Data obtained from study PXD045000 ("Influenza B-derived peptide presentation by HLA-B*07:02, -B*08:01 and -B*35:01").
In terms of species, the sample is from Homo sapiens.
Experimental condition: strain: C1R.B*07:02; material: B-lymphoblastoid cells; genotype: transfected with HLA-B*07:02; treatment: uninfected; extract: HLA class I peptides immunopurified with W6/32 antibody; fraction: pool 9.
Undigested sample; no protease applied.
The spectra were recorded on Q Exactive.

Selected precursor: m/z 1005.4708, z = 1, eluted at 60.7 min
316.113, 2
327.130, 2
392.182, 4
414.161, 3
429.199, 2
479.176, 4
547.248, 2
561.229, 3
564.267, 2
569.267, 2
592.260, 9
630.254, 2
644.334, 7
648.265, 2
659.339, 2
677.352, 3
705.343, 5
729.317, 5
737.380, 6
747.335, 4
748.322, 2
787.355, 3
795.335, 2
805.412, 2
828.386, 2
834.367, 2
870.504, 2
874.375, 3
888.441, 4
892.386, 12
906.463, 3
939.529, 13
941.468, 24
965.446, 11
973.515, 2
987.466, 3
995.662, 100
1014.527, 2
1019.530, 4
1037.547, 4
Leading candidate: IPWGDM(ox)ASL
Probability correct: 90%
Modified residues: oxidation on M6 | Molecular formula: C45H68N10O14S | Calculated monoisotopic mass: 1004.4637 Da | Mass error: -0.2 ppm | Explained intensity: 19% | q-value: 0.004 | Organism: Homo sapiens | Measured neutral mass: 1004.464 Da | Order not fixed by the main ion series: W3-D5, M6-A7
Ion assignments:
ion	m/z
y7	795.335
y8	892.386
b5	569.267
b7	787.355
b8	874.375
y8-CH4SO	828.386
precursor-CH4SO	941.468
precursor-H2O	987.466